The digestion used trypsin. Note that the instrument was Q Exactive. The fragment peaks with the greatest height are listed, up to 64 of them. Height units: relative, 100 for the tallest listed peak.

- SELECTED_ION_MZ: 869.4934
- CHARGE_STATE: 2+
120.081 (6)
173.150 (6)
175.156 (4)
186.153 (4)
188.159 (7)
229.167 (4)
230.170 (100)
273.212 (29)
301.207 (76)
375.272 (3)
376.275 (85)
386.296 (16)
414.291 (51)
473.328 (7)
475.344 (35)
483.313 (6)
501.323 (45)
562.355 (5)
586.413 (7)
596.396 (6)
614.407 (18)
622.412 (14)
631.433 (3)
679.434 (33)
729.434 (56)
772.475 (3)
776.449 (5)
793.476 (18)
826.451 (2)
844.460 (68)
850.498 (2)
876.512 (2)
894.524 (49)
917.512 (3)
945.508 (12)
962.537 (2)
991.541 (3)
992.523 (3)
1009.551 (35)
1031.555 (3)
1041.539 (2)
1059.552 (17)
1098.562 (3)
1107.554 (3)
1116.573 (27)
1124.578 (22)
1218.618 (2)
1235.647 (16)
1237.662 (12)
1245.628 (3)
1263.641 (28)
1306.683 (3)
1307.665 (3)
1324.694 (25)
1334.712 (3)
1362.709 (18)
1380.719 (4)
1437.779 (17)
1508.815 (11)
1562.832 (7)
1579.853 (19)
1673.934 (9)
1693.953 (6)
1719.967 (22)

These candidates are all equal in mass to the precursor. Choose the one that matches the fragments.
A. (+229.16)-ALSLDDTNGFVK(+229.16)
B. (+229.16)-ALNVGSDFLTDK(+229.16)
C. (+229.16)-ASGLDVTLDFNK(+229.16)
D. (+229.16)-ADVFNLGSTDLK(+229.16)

Choose A, (+229.16)-ALSLDDTNGFVK(+229.16).

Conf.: secure, 99%
Peak labels: 230.170: cleaved tag | 376.275: y1 | 301.207: b1 | 844.460: b6 | 729.434: b5 | 414.291: b2 | 894.524: y6 | 501.323: b3 | 1009.551: y7 | 475.344: y2 | 679.434: y4 | 273.212: a1 | 1263.641: b10 | 1116.573: b9 | 1324.694: y10 | 1124.578: y8 | 793.476: y5 | 1362.709: b11 | 614.407: b4 | 1437.779: y11 | 1059.552: b8 | 1235.647: a10 | 386.296: a2 | 622.412: y3 | 1237.662: y9 | 945.508: b7 | 586.413: a4 | 473.328: a3 | 120.081: F immonium | 483.313: b3-H2O | 596.396: b4-H2O | 776.449: y5-NH3 | 1098.562: b9-H2O | 991.541: y7-H2O | 1334.712: a11 | 1031.555: a8 | 1306.683: y10-H2O | 1107.554: y8-NH3 | 917.512: a7 | 992.523: y7-NH3 | 1245.628: b10-H2O | 1307.665: y10-NH3 | 826.451: b6-H2O | 876.512: y6-H2O | 1041.539: b8-H2O